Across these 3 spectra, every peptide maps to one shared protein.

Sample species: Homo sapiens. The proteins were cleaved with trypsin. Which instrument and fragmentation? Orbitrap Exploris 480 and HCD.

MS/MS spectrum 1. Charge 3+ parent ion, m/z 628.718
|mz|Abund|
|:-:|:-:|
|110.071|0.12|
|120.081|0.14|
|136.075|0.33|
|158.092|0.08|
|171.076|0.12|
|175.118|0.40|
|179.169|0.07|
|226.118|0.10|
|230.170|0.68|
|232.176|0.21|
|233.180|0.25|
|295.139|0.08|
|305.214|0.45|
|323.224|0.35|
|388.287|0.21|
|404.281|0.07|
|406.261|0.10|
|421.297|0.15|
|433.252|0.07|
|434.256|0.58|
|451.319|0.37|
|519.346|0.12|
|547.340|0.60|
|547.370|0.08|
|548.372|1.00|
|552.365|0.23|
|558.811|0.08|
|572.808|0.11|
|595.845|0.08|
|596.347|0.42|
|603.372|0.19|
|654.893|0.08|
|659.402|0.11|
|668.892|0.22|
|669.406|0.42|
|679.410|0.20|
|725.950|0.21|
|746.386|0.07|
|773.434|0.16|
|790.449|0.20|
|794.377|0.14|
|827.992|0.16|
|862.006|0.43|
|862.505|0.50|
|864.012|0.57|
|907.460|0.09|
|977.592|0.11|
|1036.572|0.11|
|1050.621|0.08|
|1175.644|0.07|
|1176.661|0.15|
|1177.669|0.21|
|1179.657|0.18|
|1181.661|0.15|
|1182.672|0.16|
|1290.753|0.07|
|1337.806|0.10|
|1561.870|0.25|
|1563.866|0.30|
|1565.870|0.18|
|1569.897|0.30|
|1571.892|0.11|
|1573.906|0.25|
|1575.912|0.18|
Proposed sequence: [+304.2071]-ELPEK[+304.2071]MPK[+304.2071] 0.99
Peak annotations: 451.32 -> y1+; 548.37 -> y2+; 679.41 -> y3+; 1337.81 -> y6+; 669.41 -> y6++; 725.95 -> y7++; 434.26 -> b1+; 547.34 -> b2+; 773.43 -> b4+; 603.37 -> b5++; 668.89 -> b6++; 406.26 -> a1+; 519.35 -> a2+; 659.40 -> internal-PEK[+304.2071]; 790.45 -> internal-PEK[+304.2071]M; 305.21 -> whole tag

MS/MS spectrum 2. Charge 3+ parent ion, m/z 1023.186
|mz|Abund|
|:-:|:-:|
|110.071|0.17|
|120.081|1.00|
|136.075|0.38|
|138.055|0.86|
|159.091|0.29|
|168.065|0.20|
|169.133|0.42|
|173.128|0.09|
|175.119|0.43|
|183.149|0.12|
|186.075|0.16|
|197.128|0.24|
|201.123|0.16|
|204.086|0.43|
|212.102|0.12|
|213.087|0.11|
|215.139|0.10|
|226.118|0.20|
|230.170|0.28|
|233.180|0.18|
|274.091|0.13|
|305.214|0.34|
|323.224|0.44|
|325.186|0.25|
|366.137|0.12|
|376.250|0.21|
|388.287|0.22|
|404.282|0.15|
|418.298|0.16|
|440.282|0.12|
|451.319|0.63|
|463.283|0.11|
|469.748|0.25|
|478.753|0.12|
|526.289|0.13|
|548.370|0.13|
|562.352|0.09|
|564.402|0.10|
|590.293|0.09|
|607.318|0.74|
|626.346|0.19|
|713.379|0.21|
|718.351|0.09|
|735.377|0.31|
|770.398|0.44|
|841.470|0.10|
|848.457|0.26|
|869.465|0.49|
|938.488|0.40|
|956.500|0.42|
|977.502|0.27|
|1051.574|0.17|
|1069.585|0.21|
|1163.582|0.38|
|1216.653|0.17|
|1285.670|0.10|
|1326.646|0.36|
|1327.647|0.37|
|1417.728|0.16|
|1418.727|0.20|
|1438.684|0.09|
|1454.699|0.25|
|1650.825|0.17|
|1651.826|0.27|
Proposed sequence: [+304.2071]-ASYSGVSLFSNPVQYWEIQPSTFR 0.99
Peak annotations: 175.12 -> y1+; 607.32 -> y5+; 735.38 -> y6+; 848.46 -> y7+; 977.50 -> y8+; 1163.58 -> y9+; 1326.65 -> y10+; 1454.70 -> y11+; 1650.83 -> y13+; 376.25 -> b1+; 463.28 -> b2+; 626.35 -> b3+; 713.38 -> b4+; 770.40 -> b5+; 869.47 -> b6+; 956.50 -> b7+; 1069.59 -> b8+; 1216.65 -> b9+; 1417.73 -> b11+; 590.29 -> y5-NH3+; 718.35 -> y6-NH3+; 938.49 -> b7-H2O+; 1051.57 -> b8-H2O+; 1285.67 -> b10-H2O+; 841.47 -> a6+; 169.13 -> internal-PV-CO; 173.13 -> internal-SL-CO; 197.13 -> internal-PV; 201.12 -> internal-SL; 212.10 -> internal-NP; 226.12 -> internal-QP; 325.19 -> internal-PVQ; 120.08 -> imm. F; 136.08 -> imm. Y; 159.09 -> imm. W; 305.21 -> whole tag; 1327.65 -> y10+ iso1; 1418.73 -> b11+ iso1; 1651.83 -> y13+ iso1

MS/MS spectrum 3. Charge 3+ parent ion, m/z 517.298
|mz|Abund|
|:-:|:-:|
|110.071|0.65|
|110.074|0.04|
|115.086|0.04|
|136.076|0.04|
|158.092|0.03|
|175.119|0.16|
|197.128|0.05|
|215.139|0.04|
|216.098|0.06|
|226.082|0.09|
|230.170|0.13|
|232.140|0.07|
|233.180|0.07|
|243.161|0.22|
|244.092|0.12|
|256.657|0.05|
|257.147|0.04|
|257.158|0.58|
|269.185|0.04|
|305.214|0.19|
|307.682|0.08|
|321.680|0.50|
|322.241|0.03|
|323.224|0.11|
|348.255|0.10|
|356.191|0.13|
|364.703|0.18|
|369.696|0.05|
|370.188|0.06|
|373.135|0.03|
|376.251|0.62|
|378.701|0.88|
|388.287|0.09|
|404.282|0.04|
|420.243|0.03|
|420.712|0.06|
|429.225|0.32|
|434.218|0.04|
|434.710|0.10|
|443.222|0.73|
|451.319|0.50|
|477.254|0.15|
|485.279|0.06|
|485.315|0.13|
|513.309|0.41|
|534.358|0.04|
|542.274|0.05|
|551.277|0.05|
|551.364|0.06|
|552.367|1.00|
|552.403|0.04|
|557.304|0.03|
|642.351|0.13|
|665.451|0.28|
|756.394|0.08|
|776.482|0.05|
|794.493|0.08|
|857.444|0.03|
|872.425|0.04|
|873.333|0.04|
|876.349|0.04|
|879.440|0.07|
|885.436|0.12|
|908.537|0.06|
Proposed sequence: [+304.2071]-AHENEITK[+304.2071] 0.99
Peak annotations: 451.32 -> y1+; 552.37 -> y2+; 665.45 -> y3+; 794.49 -> y4+; 908.54 -> y5+; 376.25 -> b1+; 513.31 -> b2+; 257.16 -> b2++; 642.35 -> b3+; 321.68 -> b3++; 756.39 -> b4+; 378.70 -> b4++; 885.44 -> b5+; 443.22 -> b5++; 534.36 -> y2-H2O+; 776.48 -> y4-H2O+; 369.70 -> b4-H2O++; 370.19 -> b4-NH3++; 434.22 -> b5-H2O++; 434.71 -> b5-NH3++; 348.26 -> a1+; 485.32 -> a2+; 857.44 -> a5+; 197.13 -> internal-IT-H2O; 215.14 -> internal-IT; 216.10 -> internal-EN-CO; 226.08 -> internal-EN-H2O; 244.09 -> internal-EN; 373.14 -> internal-ENE; 110.07 -> imm. H; 305.21 -> whole tag

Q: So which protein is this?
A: Decorin (DCN, P07585).

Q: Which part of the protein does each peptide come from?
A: ELPEKMPK (143-150), AHENEITK (157-164), ASYSGVSLFSNPVQYWEIQPSTFR (322-345).

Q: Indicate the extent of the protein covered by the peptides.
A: In residues: 40 of 359, or 11%.